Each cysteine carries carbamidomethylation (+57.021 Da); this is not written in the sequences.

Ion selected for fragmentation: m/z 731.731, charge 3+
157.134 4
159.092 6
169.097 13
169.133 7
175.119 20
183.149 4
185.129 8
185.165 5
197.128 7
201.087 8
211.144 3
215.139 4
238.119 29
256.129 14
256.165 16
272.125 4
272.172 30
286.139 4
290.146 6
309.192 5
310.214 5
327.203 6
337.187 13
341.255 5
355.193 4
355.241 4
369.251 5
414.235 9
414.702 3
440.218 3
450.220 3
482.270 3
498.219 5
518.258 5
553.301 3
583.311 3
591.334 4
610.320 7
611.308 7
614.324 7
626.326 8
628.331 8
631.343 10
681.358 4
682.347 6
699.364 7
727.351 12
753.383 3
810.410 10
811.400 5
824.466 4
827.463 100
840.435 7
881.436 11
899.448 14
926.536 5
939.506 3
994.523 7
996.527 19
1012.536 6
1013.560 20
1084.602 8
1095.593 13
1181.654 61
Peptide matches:
#1 QTVEGIAEALPASVPVLVEDR, near certain, 99%
Theoretical neutral mass: 2192.1689 Da | Share of listed intensity explained: 72% | Organism: Frankia alni | Order not shown by the fragments: Q1-I6, E8-A9, P15-V16, V18-E19
What each peak is:
| m/z | ion |
|---|---|
| 157.134 | internal IA-28 |
| 169.097 | internal PA |
| 169.133 | internal VP-28 |
| 175.119 | y1 |
| 183.149 | internal LP-28 |
| 185.129 | internal IA |
| 197.128 | internal VP |
| 201.087 | internal AE |
| 211.144 | internal LP |
| 238.119 | internal PAS-18 |
| 256.129 | internal PAS |
| 272.125 | internal AEA |
| 286.139 | internal VEG |
| 290.146 | y2 |
| 310.214 | internal PVL |
| 414.235 | y7^2 |
| 440.218 | b4-18 |
| 498.219 | b5-17 |
| 518.258 | y4 |
| 591.334 | y11^2 |
| 610.320 | b6-18 |
| 611.308 | b6-17 |
| 628.331 | b6 |
| 631.343 | y5 |
| 681.358 | b7-18 |
| 682.347 | b7-17 |
| 699.364 | b7 |
| 810.410 | b8-18 |
| 827.463 | y7 |
| 881.436 | b9-18 |
| 899.448 | b9 |
| 926.536 | y8 |
| 994.523 | b10-18 |
| 996.527 | y9-17 |
| 1012.536 | b10 |
| 1013.560 | y9 |
| 1084.602 | y10 |
| 1181.654 | y11 |

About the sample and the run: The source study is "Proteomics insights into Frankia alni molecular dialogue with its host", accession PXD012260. Organism(s): Frankia alni ACN14a. Proteins briefly run into SDS-PAGE, excised as a single band, trypsin-digested; peptides analysed by nanoLC-MS/MS on a Q Exactive HF. The sample: strain: ACN14a. Protease used: trypsin.